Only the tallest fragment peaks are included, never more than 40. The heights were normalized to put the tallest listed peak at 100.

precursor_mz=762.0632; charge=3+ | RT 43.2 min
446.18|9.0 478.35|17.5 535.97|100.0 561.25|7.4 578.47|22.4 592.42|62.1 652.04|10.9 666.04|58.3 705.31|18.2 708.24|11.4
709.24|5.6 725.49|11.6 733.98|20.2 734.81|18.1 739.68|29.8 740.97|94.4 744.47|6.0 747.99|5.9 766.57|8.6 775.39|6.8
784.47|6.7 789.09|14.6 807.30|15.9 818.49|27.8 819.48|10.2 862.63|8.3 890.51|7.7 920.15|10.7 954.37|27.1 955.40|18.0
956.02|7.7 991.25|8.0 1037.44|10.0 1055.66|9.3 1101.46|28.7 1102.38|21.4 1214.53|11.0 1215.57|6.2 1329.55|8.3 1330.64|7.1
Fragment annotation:
| m/z | ion |
|---|---|
| 446.18 | y4 |
| 561.25 | y5 |
| 708.24 | y6 |
| 807.30 | y7 |
| 954.37 | y8 |
| 1101.46 | y9 |
| 1214.53 | y10 |
| 1329.55 | y11 |
| 733.98 | y12^2 |
| 705.31 | b5 |
| 818.49 | b6 |
| 478.35 | b7^2 |
| 535.97 | b8^2 |
| 592.42 | b9^2 |
| 666.04 | b10^2 |
| 739.68 | b11^2 |
| 789.09 | b12^2 |
| 862.63 | b13^2 |
| 920.15 | b14^2 |
| 991.25 | b16^2 |
| 1055.66 | b17^2 |
| 709.24 | y6 isotope |
| 819.48 | b6 isotope |
| 1102.38 | y9 isotope |
| 1215.57 | y10 isotope |
Proposed sequence: [+229.1629]-AALYGIHDIFFVM[+15.9949]DAAER
Conf.: 0.99
Modified residues: a TMT 6/10/11-plex tag on the N-terminus and oxidation on M13
Elemental formula: C102[13C]4H159N24[15N]O29S
Calculated mass: 2283.1561 Da
Matched intensity: 69%
Backbone bonds with an ion: 12 of 17
Protein's organism: Homo sapiens
Neutral mass: 2283.168 Da

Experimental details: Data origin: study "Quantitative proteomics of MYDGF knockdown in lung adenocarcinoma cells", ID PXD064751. This one is from Homo sapiens. The proteins underwent trypsin digestion. Recorded with CID fragmentation (instrument: Orbitrap Fusion Lumos). Low-resolution MS/MS; allow 0.5 m/z on fragment masses.